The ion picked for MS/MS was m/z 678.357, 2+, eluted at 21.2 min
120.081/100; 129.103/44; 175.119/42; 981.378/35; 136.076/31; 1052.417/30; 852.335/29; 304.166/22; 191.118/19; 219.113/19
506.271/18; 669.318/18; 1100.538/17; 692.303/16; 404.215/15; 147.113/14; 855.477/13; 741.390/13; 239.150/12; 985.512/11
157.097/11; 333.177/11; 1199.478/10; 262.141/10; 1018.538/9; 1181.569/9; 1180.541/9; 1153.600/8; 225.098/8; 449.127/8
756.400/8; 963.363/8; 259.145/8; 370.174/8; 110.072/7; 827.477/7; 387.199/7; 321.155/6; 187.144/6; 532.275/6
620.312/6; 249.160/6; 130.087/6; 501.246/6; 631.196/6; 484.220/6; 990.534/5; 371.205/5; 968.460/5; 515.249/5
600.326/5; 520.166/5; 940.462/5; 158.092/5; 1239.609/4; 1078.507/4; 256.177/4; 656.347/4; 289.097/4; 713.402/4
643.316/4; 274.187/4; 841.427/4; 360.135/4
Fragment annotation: 175.119: y(1) | 501.246: y(3) | 713.402: y(5) | 985.512: y(8) | 1100.538: y(9) | 256.177: b(2) | 371.205: b(3) | 643.316: b(6) | 756.400: b(7) | 855.477: b(8) | 1018.538: b(9) | 158.092: y(1)-NH3 | 321.155: y(2)-NH3 | 484.220: y(3)-NH3 | 1239.609: y(10)-NH3 | 620.312: y(10)-NH3++ | 239.150: b(2)-NH3 | 827.477: a(8) | 990.534: a(9) | 136.076: imm(Y)
Ranking:
  VRDGNTLVYYR: 99%
PTMs: none
Calculated mass: 1354.6993 Da
Share of listed intensity explained: 26%
Backbone bonds with an ion: 7 of 10
Observed mass: 1354.699 Da
Residues whose order the peaks leave open: V1-R2, G4-T6
Apparently also in the isolation window: GVFAEC(cam)C(cam)QAADK, 2+, precursor 678.29. Ions: 147.113: y(1) | 157.097: b(2) | 262.141: y(2) | 304.166: b(3) | 333.177: y(3) | 404.215: y(4) | 532.275: y(5) | 692.303: y(6) | 852.335: y(7) | 981.378: y(8) | 1052.417: y(9) | 1199.478: y(10)

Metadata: Sample organism: Ursus arctos arctos. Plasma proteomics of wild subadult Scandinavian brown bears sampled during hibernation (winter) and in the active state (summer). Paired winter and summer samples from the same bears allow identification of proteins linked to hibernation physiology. The sample: material: blood plasma (EDTA); extract: 50K MWCO filter permeate. Digestion: trypsin. Data were collected with HCD fragmentation on Q Exactive HF.